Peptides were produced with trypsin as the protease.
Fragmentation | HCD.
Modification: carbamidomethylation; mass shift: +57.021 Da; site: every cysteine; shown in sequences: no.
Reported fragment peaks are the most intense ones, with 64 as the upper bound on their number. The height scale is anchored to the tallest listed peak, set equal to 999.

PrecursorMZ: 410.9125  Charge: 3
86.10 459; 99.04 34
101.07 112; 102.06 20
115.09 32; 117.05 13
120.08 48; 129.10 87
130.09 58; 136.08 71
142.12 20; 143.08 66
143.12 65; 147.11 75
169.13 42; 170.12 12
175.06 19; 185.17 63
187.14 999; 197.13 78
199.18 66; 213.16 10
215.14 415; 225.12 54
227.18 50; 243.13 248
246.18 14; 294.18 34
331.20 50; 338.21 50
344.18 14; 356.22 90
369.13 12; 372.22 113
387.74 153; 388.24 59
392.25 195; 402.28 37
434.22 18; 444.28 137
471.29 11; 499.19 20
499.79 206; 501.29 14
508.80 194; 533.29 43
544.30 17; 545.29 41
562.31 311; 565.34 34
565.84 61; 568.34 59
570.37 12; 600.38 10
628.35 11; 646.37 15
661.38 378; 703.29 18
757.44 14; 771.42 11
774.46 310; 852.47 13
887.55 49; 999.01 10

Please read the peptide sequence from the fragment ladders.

In neutral form, the 3+ precursor at m/z 410.9125 has a mass of 1229.716 Da.

y ions, from the C-terminus, starting at water plus a proton (19.018):
y1 147.11: +128.09 = K
y2 246.18: +99.07 = V
y3 402.28: +156.10 = R
y4 562.31: +160.03 = C(+57.02)
y5 661.38: +99.07 = V
y6 774.46: +113.08 = L/I
y7 887.55: +113.09 = L/I
From the final y ion to the whole peptide (MH+): 343.17 = a gap, left open

For the b series, read from the N-terminus and start from a proton (1.007):
b2 215.14: +214.13 = a gap consistent with L/I + T
b3 344.18: +129.04 = E

Result: {214.13}ELLVCRVK, incomplete where a mass is shown. Leu and Ile weigh the same, so both are written L.

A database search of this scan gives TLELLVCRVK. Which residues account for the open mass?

The gap of 214.13 is TL, calculated 214.132.
Its calculated mass is 1229.717 Da, and the precursor gives 1229.716.

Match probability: 0.99
Peak labels:
- 86.10: immonium L/I
- 102.06: immonium E
- 129.10: y1-H2O
- 130.09: y1-NH3
- 147.11: y1
- 185.17: internal LV-CO
- 187.14: a2
- 197.13: b2-H2O
- 199.18: internal LL-CO
- 213.16: internal LV
- 215.14: b2
- 225.12: internal LE-H2O
- 227.18: internal LL
- 243.13: internal LE
- 246.18: y2
- 331.20: y5++
- 338.21: internal LEL-H2O
- 344.18: b3
- 356.22: internal LEL
- 387.74: y6++
- 402.28: y3
- 444.28: y7++
- 499.79: y8-H2O++
- 508.80: y8++
- 544.30: y4-H2O
- 545.29: y4-NH3
- 562.31: y4
- 565.34: y9++
- 661.38: y5
- 757.44: y6-NH3
- 774.46: y6
- 887.55: y7